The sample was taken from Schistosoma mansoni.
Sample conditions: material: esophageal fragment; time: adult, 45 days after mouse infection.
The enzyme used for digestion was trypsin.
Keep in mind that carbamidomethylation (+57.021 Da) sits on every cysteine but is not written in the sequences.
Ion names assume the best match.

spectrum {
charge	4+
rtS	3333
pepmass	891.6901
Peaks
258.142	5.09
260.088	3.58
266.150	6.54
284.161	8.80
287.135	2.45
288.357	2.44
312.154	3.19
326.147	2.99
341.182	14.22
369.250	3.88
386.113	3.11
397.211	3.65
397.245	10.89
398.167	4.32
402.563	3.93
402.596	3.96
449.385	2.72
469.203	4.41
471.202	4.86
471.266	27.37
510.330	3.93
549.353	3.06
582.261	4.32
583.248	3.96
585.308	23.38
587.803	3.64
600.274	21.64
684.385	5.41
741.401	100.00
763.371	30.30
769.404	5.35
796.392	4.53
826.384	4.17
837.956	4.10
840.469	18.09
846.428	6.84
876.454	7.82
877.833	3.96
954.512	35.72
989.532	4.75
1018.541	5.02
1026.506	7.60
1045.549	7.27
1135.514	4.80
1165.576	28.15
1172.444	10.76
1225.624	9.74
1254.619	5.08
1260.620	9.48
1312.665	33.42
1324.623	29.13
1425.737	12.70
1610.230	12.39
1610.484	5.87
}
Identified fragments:
m/z 471.27: y4
m/z 585.31: y5 +N
m/z 684.39: y6 +V
m/z 741.40: y7 +G
m/z 840.47: y8 +V
m/z 954.51: y9 +N
m/z 1225.62: y12 +GDV
m/z 1312.67: y13 +S
m/z 1425.74: y14 +I
m/z 287.14: b3 +QAS
m/z 600.27: b6 +QAN
m/z 796.39: b8 +PV
m/z 398.17: b4-NH3
m/z 469.20: b5-NH3
m/z 582.26: b6-H2O
m/z 583.25: b6-NH3
m/z 260.09: internal SGD
m/z 266.15: internal PSV-H2O
m/z 284.16: internal PSV
m/z 312.15: internal PVD
m/z 397.25: internal PSVL
m/z 510.33: internal PSVLI
Plausible peptides: {"QASQANPVDSSAENQSQPSVLISGDVNVGVNPAQR": 0.90}
Mods: none | Chemical formula: C146H239N47O57 | Calculated mass: 3562.7248 Da | Error: +1.8 ppm | Bond coverage: 12 of 34 | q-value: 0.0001 | Organism: Schistosoma mansoni | Measured neutral mass: 3562.731 Da | Order not fixed by the main ion series: Q1-S3, Q4-N6, P7-V8, D9-L21, G24-V26, P32-R35